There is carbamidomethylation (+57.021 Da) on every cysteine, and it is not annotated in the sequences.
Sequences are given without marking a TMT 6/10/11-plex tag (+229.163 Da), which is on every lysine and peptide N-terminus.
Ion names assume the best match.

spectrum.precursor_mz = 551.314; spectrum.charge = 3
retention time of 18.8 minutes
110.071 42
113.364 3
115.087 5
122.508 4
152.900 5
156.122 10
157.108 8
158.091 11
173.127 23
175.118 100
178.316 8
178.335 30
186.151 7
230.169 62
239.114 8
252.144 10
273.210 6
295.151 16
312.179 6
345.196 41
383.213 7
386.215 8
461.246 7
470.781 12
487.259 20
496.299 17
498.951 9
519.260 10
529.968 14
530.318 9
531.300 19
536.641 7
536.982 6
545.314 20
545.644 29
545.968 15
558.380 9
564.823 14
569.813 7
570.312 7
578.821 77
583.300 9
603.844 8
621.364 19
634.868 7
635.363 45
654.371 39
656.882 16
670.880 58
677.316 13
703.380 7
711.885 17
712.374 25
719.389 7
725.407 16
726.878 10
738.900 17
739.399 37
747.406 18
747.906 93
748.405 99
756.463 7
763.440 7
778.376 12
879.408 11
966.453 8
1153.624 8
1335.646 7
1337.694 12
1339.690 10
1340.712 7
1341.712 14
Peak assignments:
| m/z | ion |
|---|---|
| 175.12 | y1 +R |
| 312.18 | y2 +H |
| 383.21 | y3 +A |
| 496.30 | y4 +I |
| 712.37 | y6 +SE |
| 603.84 | y8 2+ +HK |
| 654.37 | y9 2+ +T |
| 345.20 | b1 +D |
| 583.30 | b3 +TH |
| 470.78 | b4 2+ +K |
| 578.82 | b6 2+ +SE |
| 635.36 | b7 2+ +I |
| 670.88 | b8 2+ +A |
| 739.40 | b9 2+ +H |
| 157.11 | y1-H2O |
| 158.09 | y1-NH3 |
| 295.15 | y2-NH3 |
| 569.81 | b6-H2O 2+ |
| 570.31 | b6-NH3 2+ |
| 545.31 | parent-H2O 3+ |
| 545.64 | parent-NH3 3+ |
| 239.11 | internal TH |
| 110.07 | imm H |
| 230.17 | whole tag |
Candidates, best first: {"DTHKSEIAHR": "99%"}
Modified residues: only the fixed ones; Calculated monoisotopic mass: 1650.9207 Da; Source protein: Albumin (ALB, P02769); Location: 25-34; Order not fixed by the main ion series: S5-E6

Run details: Species sampled: Homo sapiens. Digestion: trypsin. These are HCD spectra acquired on Orbitrap Fusion Lumos.